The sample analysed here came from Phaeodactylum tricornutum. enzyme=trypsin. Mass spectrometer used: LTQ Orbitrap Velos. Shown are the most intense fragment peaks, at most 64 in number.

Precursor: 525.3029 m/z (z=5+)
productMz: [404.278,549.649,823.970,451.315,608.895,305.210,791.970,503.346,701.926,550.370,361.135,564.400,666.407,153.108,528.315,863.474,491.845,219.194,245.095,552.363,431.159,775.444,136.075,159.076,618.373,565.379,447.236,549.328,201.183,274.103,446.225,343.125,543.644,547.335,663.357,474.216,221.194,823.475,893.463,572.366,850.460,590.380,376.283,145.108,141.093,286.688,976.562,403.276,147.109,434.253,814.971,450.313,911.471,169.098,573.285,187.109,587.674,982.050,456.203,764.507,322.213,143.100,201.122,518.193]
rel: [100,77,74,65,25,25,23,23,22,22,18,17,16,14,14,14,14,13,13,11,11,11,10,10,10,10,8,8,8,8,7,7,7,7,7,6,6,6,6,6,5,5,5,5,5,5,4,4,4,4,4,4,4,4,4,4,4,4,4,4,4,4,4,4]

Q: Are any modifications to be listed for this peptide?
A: Yes. What should be reported: an iTRAQ 8-plex tag on the N-terminus, oxidation on M9, an iTRAQ 8-plex tag on K14 and an iTRAQ 8-plex tag on K16.

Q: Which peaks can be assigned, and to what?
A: 451.315 is y(1) +K(itraq8), 491.845 is y(3)^2 +K(itraq8)V, 565.379 is y(4)^2 +F, 608.895 is y(5)^2 +S, 666.407 is y(6)^2 +D, 701.926 is y(7)^2 +A, 775.444 is y(8)^2 +M(ox), 823.970 is y(9)^2 +P, 549.649 is y(9)^3, 404.278 is b(1) +(itraq8)-V, 503.346 is b(2) +V, 590.380 is b(3) +S, 863.474 is b(6) +ASD, 976.562 is b(7) +I, 791.970 is y(9)-CH4SO^2, 814.971 is y(9)-H2O^2, 572.366 is b(3)-H2O, 376.283 is a(1), 159.076 is int(SA), 169.098 is int(VS-H2O), 187.109 is int(VS), 245.095 is int(PM(ox)), 274.103 is int(ASD), 361.135 is int(SASD), 431.159 is int(PM(ox)AD), 518.193 is int(PM(ox)ADS), 305.210 is cleaved tag

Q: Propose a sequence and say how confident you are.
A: (itraq8)-VVSASDIPM(ox)ADSFK(itraq8)VK(itraq8)
Confidence in the match: secure
Close rivals: none close

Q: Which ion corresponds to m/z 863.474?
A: m/z 863.474 is assigned as b(6), that is, the first 6 residues (VVSASD), charge 1+.

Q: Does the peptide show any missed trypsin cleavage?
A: The enzyme failed to cut after K14, giving a count of 1.

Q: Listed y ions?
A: y1, y3, y4, y5, y6, y7, y8 and y9.